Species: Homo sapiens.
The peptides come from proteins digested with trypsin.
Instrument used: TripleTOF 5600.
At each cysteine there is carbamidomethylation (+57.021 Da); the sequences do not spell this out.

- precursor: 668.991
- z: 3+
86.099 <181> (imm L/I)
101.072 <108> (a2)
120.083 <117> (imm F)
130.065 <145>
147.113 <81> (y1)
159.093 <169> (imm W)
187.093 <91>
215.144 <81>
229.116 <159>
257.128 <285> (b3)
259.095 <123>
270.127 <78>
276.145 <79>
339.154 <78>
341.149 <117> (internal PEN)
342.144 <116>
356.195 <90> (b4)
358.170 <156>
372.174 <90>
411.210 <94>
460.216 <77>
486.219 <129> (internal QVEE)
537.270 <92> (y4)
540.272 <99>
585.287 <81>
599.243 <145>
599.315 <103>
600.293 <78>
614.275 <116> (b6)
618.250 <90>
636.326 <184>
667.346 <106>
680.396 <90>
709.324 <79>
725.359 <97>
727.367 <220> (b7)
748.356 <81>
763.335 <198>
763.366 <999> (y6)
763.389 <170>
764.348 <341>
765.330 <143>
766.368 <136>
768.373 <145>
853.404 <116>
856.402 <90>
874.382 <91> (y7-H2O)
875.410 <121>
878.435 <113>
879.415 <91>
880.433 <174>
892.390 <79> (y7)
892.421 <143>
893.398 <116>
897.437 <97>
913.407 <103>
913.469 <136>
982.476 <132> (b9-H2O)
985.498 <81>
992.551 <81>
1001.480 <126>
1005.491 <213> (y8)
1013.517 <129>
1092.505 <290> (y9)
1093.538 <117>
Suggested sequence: GAQVEEIWSLEPENFEK 0.99
PTMs: none | Molecular formula: C90H133N21O31 | Intensity explained: 39% | Protein match: Ubiquitin carboxyl-terminal hydrolase isozyme L5 (UCHL5, Q9Y5K5) | Location: 29-45 | Protein's organism: Homo sapiens | Order taken from the database: G1-Q3, P12-E13, N14-E16